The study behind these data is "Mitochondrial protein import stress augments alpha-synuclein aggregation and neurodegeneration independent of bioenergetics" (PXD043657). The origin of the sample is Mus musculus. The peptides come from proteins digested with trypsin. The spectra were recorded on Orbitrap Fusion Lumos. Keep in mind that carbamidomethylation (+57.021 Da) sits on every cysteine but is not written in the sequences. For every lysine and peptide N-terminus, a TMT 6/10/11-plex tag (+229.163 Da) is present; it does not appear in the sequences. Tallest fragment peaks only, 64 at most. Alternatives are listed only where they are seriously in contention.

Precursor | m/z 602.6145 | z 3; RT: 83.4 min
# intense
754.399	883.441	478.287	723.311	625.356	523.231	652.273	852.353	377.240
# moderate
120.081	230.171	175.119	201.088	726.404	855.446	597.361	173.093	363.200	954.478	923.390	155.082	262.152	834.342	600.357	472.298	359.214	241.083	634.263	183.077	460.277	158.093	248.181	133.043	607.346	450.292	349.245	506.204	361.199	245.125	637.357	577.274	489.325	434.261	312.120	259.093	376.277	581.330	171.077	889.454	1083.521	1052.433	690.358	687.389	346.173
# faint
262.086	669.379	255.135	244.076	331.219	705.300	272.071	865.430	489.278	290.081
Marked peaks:
y1	175.119
y2	262.152
y3	363.200
y4	523.231
y5	652.273
y6	723.311
y7	852.353
y8	923.390
y9	1052.433
b1	377.240
b2	478.287
b3	625.356
b4	754.399
b5	883.441
b6	954.478
b7	1083.521
y1-NH3	158.093
y2-NH3	245.125
y3-NH3	346.173
y4-NH3	506.204
y5-H2O	634.263
y6-H2O	705.300
y7-H2O	834.342
b2-H2O	460.277
b3-H2O	607.346
b5-H2O	865.430
a1	349.245
a2	450.292
a3	597.361
a4	726.404
a5	855.446
int. EA-CO	173.093
int. EA-H2O	183.077
int. EA	201.088
int. EE-H2O	241.083
int. CT-H2O	244.076
int. EE	259.093
int. CT	262.086
int. EC-H2O	272.071
int. EC	290.081
imm(F)	120.081
imm(C(cam))	133.043
intact tag	230.171
Candidate peptides:
1. FTFEEAEAECTSR | very high, 99%
PTMs: only the fixed ones
Theoretical neutral mass: 1804.8141 Da
Mass error: +4.2 ppm
Intensity explained: 86%
Cleavages seen: 12 of 12
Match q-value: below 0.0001
Protein match: Versican core protein (Vcan, Q62059)
Location: 261-273
Likely also present: ELQSTQAQLSEWR, 3+, precursor 602.32. Ions: y2 361.199, b2 472.298, y4 577.274, b3 600.357, b4 687.389, y5 690.358, y7 889.454